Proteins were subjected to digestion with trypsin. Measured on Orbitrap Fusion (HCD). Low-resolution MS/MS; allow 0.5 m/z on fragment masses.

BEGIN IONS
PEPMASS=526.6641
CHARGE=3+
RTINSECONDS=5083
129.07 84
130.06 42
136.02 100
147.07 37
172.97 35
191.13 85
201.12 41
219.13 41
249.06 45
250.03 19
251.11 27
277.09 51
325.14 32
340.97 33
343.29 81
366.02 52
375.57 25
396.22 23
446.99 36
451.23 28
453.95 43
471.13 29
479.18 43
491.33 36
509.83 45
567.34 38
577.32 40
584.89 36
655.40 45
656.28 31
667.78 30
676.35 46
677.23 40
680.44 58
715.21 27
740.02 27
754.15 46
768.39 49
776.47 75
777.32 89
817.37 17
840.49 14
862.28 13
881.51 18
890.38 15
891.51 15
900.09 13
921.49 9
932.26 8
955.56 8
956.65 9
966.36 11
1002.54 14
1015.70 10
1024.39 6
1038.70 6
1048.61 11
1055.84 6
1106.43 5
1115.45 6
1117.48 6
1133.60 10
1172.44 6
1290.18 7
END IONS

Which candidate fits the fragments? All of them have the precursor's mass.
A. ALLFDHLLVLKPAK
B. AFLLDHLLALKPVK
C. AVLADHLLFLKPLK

The peptide is AFLLDHLLALKPVK (B).

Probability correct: 99%
Assignments: 129.07 [y1-H2O], 147.07 [y1], 191.13 [a2], 219.13 [b2], 325.14 [y3-H2O], 343.29 [y3], 471.13 [y4], 509.83 [y9²⁺], 567.34 [y10²⁺], 655.40 [y6], 680.44 [y12²⁺], 754.15 [y13²⁺], 768.39 [y7], 881.51 [y8], 1133.60 [y10]